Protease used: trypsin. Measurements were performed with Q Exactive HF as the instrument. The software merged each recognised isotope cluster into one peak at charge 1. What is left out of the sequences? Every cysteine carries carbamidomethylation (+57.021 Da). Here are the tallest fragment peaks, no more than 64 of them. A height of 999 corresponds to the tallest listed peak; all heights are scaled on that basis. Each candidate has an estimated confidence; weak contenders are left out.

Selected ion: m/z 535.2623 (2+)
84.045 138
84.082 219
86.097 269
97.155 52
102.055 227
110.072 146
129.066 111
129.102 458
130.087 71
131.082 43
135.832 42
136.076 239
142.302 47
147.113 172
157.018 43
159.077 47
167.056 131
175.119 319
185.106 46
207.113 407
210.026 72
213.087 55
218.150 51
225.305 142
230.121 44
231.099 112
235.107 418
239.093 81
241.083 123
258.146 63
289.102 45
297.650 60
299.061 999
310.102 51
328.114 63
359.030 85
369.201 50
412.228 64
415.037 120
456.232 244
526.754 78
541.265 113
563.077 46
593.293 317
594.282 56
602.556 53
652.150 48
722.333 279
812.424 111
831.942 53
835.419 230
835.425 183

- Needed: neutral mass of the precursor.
  M = (m/z − 1.00728) × 2 = 1068.510 Da.

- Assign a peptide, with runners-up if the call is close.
  AYLEHSGHR (99%)

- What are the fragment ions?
  y(1)+ +R	175.119
y(3)+ +GH	369.201
y(4)+ +S	456.232
y(5)+ +H	593.293
y(6)+ +E	722.333
y(7)+ +L	835.419
b(2)+ +AY	235.107
a(2)+	207.113
prec-NH3++	526.754
E-H2O immonium	84.045
L/I immonium	86.097
E immonium	102.055
H immonium	110.072
Y immonium	136.076

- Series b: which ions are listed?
  b2.

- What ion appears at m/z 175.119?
  Ion: y(1)+. m/z: 175.119. Corresponds to the last residue (R), charge 1+.

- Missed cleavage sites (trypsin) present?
  Missed cleavages: none.

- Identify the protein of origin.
  Deadenylation-dependent mRNA-decapping factor PAT1 (PAT1, P25644, Saccharomyces cerevisiae), residues 330 to 338.